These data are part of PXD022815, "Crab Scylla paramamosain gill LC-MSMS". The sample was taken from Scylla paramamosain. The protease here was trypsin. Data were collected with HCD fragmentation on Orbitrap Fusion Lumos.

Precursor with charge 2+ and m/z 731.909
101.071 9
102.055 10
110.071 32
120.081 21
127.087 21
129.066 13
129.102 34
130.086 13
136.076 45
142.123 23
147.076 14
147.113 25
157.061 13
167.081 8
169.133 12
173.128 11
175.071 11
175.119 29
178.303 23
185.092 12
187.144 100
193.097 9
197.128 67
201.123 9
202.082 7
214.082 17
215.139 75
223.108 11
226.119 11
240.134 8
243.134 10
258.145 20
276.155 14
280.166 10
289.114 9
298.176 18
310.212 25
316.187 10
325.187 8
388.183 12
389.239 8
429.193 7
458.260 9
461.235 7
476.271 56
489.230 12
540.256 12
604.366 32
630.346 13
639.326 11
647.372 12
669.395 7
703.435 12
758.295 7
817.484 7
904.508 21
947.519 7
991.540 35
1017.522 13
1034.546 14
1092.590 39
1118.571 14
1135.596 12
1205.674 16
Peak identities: none
First choice: no confident match
Measured neutral mass: 1461.803 Da